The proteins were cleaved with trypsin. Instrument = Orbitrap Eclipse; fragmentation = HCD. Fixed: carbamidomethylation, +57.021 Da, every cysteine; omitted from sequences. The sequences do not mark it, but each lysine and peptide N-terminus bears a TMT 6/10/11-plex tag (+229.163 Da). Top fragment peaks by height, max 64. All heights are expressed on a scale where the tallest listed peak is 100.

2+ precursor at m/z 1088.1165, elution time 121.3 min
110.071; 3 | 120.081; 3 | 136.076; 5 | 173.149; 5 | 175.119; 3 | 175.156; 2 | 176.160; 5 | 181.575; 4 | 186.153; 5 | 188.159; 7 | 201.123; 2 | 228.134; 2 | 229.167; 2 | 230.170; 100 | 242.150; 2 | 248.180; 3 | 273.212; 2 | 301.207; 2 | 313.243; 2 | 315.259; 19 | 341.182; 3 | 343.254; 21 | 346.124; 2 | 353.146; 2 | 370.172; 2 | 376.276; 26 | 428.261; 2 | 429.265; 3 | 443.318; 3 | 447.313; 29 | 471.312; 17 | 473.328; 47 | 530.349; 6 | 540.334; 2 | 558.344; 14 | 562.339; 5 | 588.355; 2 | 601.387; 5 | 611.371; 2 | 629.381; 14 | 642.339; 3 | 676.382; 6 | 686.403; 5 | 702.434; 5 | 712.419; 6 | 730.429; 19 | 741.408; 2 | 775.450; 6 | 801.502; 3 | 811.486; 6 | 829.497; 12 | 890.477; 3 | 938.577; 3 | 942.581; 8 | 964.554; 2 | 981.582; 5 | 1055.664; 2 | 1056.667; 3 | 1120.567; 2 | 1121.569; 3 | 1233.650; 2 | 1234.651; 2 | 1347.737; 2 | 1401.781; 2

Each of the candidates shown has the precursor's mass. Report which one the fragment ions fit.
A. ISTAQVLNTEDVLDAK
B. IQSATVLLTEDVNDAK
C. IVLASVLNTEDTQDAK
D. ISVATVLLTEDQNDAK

B, that is, IQSATVLLTEDVNDAK. Matched ions (b and y): 8 for A, 16 for B, 4 for C and 5 for D.

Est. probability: 99%
Fragment assignments:
mz,ion
201.123,int(TV)
230.170,whole tag
315.259,a1+
343.254,b1+
346.124,int(TED)
376.276,y1+
443.318,a2+
447.313,y2+
471.312,b2+
530.349,a3+
540.334,b3-H2O+
558.344,b3+
562.339,y3+
601.387,a4+
611.371,b4-H2O+
629.381,b4+
676.382,y4+
702.434,a5+
712.419,b5-H2O+
730.429,b5+
775.450,y5+
801.502,a6+
811.486,b6-H2O+
829.497,b6+
890.477,y6+
942.581,b7+
1055.664,b8+
1056.667,b8+ M+1
1120.567,y8+
1121.569,y8+ M+1
1233.650,y9+
1234.651,y9+ M+1